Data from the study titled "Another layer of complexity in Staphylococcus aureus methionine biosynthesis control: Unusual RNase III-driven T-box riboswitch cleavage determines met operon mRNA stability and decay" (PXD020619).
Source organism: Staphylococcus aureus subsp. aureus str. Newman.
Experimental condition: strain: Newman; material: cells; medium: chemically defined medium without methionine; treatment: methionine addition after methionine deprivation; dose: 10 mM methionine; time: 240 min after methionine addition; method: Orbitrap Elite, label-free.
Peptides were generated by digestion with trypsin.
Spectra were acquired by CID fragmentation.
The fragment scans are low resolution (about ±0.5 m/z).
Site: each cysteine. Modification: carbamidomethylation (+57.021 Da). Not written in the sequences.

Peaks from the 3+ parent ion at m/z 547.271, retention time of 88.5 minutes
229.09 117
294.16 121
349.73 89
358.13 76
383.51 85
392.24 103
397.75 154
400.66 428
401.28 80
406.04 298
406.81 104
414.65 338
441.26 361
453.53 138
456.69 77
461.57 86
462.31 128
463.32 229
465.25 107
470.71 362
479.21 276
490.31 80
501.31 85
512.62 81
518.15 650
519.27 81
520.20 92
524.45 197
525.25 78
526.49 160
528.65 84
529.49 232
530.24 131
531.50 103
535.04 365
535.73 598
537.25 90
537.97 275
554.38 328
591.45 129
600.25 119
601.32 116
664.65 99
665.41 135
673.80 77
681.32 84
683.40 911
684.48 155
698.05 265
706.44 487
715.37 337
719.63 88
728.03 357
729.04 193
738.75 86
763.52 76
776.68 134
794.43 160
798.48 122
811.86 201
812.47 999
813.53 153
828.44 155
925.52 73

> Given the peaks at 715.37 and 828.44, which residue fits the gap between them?
The gap equals 113.07 and corresponds to leucine or isoleucine (L/I), which has a residue mass of 113.08.

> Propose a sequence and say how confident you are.
#1 NNKDENLEEIFFK	99%

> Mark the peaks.
b2 = 229.09; y2 = 294.16; b6++ = 358.13; b7++ = 414.65; y3 = 441.26; y7++ = 463.32; b8++ = 479.21; y4 = 554.38; b10-H2O++ = 591.45; b10++ = 600.25; b11++ = 673.80; y5 = 683.40; y5 isotope = 684.48; y11++ = 706.44; b6 = 715.37; y12++ = 763.52; y6 = 812.47; y6 isotope = 813.53; b7 = 828.44; y7 = 925.52

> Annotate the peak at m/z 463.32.
m/z 463.32 = y7++; the last 7 residues (LEEIFFK), charge 2+.